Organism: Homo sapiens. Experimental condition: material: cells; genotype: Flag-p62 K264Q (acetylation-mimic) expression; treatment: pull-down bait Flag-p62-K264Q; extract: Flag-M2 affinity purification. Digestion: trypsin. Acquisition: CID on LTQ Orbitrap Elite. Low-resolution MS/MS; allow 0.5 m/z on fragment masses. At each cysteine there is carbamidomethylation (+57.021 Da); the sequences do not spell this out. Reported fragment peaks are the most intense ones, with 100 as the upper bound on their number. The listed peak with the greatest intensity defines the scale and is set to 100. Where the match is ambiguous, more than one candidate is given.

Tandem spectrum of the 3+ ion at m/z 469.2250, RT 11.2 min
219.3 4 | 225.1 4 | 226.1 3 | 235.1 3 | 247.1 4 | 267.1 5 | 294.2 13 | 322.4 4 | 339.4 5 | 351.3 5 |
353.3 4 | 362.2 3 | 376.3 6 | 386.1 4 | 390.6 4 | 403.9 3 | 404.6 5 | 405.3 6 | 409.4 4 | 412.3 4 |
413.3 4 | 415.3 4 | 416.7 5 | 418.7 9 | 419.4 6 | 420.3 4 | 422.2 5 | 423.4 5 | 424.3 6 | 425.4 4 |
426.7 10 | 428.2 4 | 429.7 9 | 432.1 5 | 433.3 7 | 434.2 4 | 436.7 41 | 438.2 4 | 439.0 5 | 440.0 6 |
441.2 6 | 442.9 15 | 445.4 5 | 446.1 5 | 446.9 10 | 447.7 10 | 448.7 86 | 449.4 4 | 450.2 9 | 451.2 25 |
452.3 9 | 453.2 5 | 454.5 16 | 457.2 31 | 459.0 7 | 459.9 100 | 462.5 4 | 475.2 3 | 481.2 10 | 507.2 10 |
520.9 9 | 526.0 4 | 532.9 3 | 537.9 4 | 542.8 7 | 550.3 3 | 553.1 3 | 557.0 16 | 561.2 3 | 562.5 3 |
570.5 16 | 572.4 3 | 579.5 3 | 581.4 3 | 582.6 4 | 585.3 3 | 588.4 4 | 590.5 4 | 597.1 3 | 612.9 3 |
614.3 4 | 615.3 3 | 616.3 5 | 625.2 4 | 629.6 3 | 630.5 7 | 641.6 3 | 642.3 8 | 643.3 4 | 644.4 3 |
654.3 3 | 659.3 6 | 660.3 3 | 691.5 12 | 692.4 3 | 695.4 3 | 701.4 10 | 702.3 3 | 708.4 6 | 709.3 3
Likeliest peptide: [+27.9949]-THVDSHGHNVFK
Estimated confidence: 0.80
Next best: T[+27.9949]HVDSHGHNVFK (0.05)
Same sequence; the site is what is uncertain.
Source protein: DNA replication licensing factor MCM2 (MCM2, P49736) | Taxon: Homo sapiens | Observed mass: 1404.653 Da
Fragment annotation for the leading candidate:
267.1: b2
294.2: y2
450.2: b8++
454.5: y8-H2O++
481.2: b4
507.2: y4 or b9++
520.9: y9++
557.0: b10++
570.5: y10++
701.4: y6
702.3: y6 isotope